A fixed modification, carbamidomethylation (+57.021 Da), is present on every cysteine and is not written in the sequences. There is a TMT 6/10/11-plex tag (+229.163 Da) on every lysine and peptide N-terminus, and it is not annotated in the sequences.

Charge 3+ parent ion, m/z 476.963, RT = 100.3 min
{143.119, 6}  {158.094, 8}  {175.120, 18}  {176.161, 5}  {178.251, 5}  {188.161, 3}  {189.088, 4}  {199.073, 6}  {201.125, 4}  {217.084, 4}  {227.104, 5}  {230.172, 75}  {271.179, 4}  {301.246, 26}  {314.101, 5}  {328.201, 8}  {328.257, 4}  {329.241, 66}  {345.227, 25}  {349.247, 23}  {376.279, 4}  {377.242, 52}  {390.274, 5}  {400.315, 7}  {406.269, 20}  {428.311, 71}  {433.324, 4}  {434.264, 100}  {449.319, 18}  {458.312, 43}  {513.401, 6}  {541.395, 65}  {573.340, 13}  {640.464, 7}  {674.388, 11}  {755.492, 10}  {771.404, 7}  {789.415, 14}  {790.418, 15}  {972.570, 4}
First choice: VVLVDTDIGLR (99%)
Modifications: only the fixed ones
Calculated monoisotopic mass: 1427.8551 Da
Bonds covered: 9 of 10
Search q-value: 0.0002
Protein: Septum site-determining protein MinD (Dhaf_4346, B8FUT1)
Protein positions: 34-44
Measured neutral mass: 1427.867 Da
Residues the ladder does not order: G9-L10
What each peak is: 175.120: y1, 345.227: y3, 458.312: y4, 573.340: y5, 674.388: y6, 789.415: y7, 329.241: b1, 428.311: b2, 541.395: b3, 640.464: b4, 755.492: b5, 158.094: y1-NH3, 271.179: y2-NH3, 328.201: y3-NH3, 771.404: y7-H2O, 301.246: a1, 400.315: a2, 513.401: a3, 189.088: DT-CO internal, 199.073: DT-H2O internal, 217.084: DT internal, 230.172: cleaved tag, 790.418: y7 isotope

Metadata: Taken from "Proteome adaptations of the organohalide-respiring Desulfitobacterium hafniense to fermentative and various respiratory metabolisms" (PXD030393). The sample was sourced from Desulfitobacterium hafniense DCB-2. Recorded for this sample: strain: DCB-2; material: cells; extract: OFF-Gel peptide fraction; fraction: 01. The protein sample was treated with trypsin for digestion. Note that the data were acquired on Orbitrap Fusion Lumos with HCD fragmentation.